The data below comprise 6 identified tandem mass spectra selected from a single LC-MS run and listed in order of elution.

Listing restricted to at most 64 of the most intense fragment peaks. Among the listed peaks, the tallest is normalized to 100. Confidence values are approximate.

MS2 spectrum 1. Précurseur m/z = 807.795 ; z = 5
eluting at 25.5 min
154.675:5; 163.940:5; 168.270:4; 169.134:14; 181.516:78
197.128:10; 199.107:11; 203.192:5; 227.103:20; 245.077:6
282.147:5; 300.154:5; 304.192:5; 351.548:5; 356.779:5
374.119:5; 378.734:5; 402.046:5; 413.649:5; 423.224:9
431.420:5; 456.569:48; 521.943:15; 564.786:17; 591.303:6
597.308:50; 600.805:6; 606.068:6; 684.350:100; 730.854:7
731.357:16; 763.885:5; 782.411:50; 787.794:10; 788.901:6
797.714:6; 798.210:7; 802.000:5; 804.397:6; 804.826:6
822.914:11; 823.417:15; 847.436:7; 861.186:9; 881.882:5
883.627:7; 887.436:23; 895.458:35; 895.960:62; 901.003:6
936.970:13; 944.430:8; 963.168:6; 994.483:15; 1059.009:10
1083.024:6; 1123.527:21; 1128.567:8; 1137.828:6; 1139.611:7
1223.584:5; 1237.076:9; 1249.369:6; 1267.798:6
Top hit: AGVNFGDGAKLTAEELAEVDEEPEPVPAAPAHTGAHQPGR (very likely, 90%)
Mods: none; Calculated mass: 4033.9406 Da
Fragment ions: y8 = 823.42, y11 = 1128.57, y11²⁺ = 564.79, y14²⁺ = 684.35, y14³⁺ = 456.57, y16²⁺ = 782.41, y16³⁺ = 521.94, y18²⁺ = 895.46, y18³⁺ = 597.31, y23³⁺ = 797.71, b15²⁺ = 730.85, b17²⁺ = 822.91, b18²⁺ = 887.44, b19²⁺ = 936.97, b20²⁺ = 994.48, b21²⁺ = 1059.01, b22²⁺ = 1123.53, y12-H2O²⁺ = 591.30, parent-NH3⁵⁺ = 804.40, int PV-CO = 169.13, int PV = 197.13, int EP-CO = 199.11, int EP = 227.10, int DE = 245.08, int AEV-H2O = 282.15, int AEV = 300.15, int DEE = 374.12, int PEPV = 423.22, y18²⁺+i = 895.96

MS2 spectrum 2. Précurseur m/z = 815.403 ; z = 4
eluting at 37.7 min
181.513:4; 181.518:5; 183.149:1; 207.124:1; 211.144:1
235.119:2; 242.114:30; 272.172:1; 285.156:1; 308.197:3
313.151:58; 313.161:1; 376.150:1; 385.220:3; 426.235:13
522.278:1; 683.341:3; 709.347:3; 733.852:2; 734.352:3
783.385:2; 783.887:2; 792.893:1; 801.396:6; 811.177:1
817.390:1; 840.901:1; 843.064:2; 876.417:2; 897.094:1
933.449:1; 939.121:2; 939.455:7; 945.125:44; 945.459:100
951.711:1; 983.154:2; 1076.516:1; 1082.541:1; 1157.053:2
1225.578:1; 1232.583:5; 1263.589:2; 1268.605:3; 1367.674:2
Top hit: (ac)-AQALPPLPYDYGSLEPHVDATTMNIHHTK (very likely, 90%)
Mods: acetylation on the N-terminus; Calculated mass: 3257.5815 Da
Fragment ions: y3 = 385.22, y4 = 522.28, y9 = 1082.54, y11 = 1268.61, y12 = 1367.67, y14²⁺ = 801.40, y22²⁺ = 1263.59, y25³⁺ = 945.13, b2 = 242.11, b3 = 313.15, b4 = 426.24, a3 = 285.16, int LP-CO = 183.15, int PH-CO = 207.12, int LP = 211.14, int PH = 235.12, int LPP = 308.20, int PYD = 376.15, int PPLPYD = 683.34, y25³⁺+i = 945.46

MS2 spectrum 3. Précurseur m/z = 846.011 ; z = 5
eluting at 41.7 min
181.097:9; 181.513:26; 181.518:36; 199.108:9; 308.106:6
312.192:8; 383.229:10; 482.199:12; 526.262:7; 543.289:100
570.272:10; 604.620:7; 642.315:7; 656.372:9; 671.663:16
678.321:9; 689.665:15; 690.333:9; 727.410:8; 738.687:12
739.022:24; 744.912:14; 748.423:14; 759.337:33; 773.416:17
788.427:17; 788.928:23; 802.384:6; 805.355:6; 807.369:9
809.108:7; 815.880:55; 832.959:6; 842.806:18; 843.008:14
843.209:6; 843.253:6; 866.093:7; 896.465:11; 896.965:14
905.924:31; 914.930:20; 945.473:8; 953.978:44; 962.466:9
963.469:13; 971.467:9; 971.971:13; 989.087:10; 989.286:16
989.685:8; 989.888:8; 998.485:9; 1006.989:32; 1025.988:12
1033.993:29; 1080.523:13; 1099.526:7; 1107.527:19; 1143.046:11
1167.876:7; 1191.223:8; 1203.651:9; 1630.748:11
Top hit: TDHQPVKESSYMNIPTIAFC(cam)DTDSPLTHVDVAIPANNK (very likely, 90%)
Mods: carbamidomethylation on C20; Calculated mass: 4225.0096 Da
Fragment ions: y5 = 543.29, y6 = 656.37, y7 = 727.41, y14²⁺ = 744.91, y15²⁺ = 788.43, y17²⁺ = 896.47, y18²⁺ = 953.98, y19²⁺ = 1033.99, y19³⁺ = 689.67, y20²⁺ = 1107.53, y20³⁺ = 738.69, y21²⁺ = 1143.05, y24³⁺ = 866.09, b4 = 482.20, b6 = 678.32, b13²⁺ = 759.34, b14 = 1630.75, b14²⁺ = 815.88, b16²⁺ = 914.93, b17²⁺ = 971.47, b18²⁺ = 1006.99, b18³⁺ = 671.66, b19²⁺ = 1080.52, y5-NH3 = 526.26, y18-NH3²⁺ = 945.47, b14-NH3²⁺ = 807.37, b16-H2O²⁺ = 905.92, b17-H2O²⁺ = 962.47, b18-NH3²⁺ = 998.49, int PT-H2O = 181.10, int PT = 199.11, int FC(cam) = 308.11, int IPT = 312.19, int PTIA = 383.23, y20³⁺+i = 739.02, y15²⁺+i = 788.93, y17²⁺+i = 896.97, b17²⁺+i = 971.97

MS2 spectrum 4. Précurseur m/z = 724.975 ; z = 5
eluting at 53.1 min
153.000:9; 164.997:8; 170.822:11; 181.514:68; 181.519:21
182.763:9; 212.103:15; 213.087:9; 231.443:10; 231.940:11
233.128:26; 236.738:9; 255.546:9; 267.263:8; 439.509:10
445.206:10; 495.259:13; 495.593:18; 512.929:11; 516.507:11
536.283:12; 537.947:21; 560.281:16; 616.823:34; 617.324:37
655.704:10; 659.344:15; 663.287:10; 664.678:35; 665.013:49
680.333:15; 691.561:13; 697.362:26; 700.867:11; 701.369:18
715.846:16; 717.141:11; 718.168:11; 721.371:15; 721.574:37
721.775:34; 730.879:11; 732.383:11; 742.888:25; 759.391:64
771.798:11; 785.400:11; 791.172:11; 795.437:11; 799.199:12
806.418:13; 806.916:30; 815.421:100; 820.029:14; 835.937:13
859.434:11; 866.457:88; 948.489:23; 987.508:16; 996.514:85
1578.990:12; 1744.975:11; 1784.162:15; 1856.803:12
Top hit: RNPITDPSTHIPATQPYTLGEC(cam)LRDLLDLSAR (very likely, 90%)
Mods: carbamidomethylation on C22; Calculated mass: 3619.8417 Da
Fragment ions: y12²⁺ = 730.88, y13²⁺ = 759.39, y15²⁺ = 866.46, y17²⁺ = 996.51, y17³⁺ = 664.68, b6 = 697.36, b10²⁺ = 560.28, b11²⁺ = 616.82, b13²⁺ = 700.87, b15²⁺ = 815.42, b6-NH3 = 680.33, b15-H2O²⁺ = 806.42, parent-H2O⁵⁺ = 721.37, parent-NH3⁵⁺ = 721.57, int NP = 212.10, int DP = 213.09, int PATQP = 495.26, int PSTHI = 536.28, b11²⁺+i = 617.32, y17³⁺+i = 665.01, b13²⁺+i = 701.37, parent-NH3⁵⁺+i = 721.78

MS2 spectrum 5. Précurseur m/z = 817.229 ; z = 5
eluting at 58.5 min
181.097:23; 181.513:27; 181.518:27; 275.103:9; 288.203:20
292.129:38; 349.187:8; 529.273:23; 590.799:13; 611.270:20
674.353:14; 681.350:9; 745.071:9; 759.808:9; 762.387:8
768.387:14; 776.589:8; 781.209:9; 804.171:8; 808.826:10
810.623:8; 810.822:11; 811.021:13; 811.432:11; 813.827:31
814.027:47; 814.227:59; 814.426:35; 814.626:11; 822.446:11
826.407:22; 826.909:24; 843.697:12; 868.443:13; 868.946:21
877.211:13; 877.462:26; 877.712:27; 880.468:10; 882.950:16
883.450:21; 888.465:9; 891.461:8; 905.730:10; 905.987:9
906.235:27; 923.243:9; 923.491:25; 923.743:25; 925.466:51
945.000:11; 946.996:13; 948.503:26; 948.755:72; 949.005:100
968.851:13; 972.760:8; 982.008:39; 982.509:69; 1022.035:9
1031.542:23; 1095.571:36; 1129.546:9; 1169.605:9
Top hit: YQTALHRPPDTLEELKQVLNTVNTIRGESMVMELR (very likely, 90%)
Mods: none; Calculated mass: 4081.1089 Da
Fragment ions: y2 = 288.20, y13²⁺ = 768.39, y15²⁺ = 868.44, y16²⁺ = 925.47, y17²⁺ = 982.01, y18²⁺ = 1031.54, y19²⁺ = 1095.57, b2 = 292.13, b14²⁺ = 826.41, b15²⁺ = 882.95, b16²⁺ = 947.00, b17³⁺ = 674.35, b19³⁺ = 745.07, b2-NH3 = 275.10, parent-NH3⁵⁺ = 813.83, parent-NH3⁵⁺+i = 814.03, parent-NH3⁵⁺+2i = 814.23, parent-NH3⁵⁺+3i = 814.43, b14²⁺+i = 826.91, y15²⁺+i = 868.95, b15²⁺+i = 883.45, y17²⁺+i = 982.51

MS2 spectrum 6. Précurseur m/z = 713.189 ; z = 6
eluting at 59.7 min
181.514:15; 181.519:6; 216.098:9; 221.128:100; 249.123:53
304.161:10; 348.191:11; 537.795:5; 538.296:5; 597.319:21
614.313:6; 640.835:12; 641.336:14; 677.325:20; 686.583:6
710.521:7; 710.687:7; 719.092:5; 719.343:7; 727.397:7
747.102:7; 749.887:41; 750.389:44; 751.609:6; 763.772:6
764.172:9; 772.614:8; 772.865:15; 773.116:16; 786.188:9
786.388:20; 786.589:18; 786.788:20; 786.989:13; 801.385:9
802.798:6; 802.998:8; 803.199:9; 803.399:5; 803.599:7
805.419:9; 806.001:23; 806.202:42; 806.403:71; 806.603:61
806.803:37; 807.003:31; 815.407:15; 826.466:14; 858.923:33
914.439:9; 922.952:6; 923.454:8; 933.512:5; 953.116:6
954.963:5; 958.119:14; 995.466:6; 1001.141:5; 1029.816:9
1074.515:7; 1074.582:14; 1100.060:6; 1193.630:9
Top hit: TFVIKVEEQISQMLDDHIAMTQSMAFSPYKKPFEER (very likely, 90%)
Mods: none; Calculated mass: 4273.0898 Da
Fragment ions: y2 = 304.16, y5 = 677.33, y6 = 805.42, y7 = 933.51, y9 = 1193.63, y9²⁺ = 597.32, y10²⁺ = 640.84, y12²⁺ = 749.89, y13²⁺ = 815.41, y14²⁺ = 858.92, y15²⁺ = 922.95, y18²⁺ = 1074.52, y23³⁺ = 914.44, y24³⁺ = 958.12, y26³⁺ = 1029.82, b2 = 249.12, b3 = 348.19, b9 = 1074.58, b9²⁺ = 537.80, y13-H2O²⁺ = 806.40, a2 = 221.13, int SQ = 216.10, b9²⁺+i = 538.30, y10²⁺+i = 641.34, y12²⁺+i = 750.39, y15²⁺+i = 923.45

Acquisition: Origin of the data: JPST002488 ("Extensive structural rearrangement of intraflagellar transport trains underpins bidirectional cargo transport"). Species of origin: Chlamydomonas reinhardtii. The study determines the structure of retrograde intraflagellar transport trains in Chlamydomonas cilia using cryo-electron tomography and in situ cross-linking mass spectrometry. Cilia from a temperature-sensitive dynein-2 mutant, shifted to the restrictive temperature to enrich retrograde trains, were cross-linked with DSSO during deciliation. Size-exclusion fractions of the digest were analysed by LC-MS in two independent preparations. Sample conditions: strain: CC-4422 (dhc1b-3, mt+); genotype: dhc1b-3 temperature-sensitive dynein-2 heavy chain mutant; material: cilia; treatment: 34 °C for 10 hours, in situ DSSO cross-linking; medium: Tris-acetate-phosphate (TAP); extract: DSSO cross-linked peptides, size exclusion chromatography fraction; fraction: SEC B2. Digestion: trypsin. Data were collected on Orbitrap Eclipse.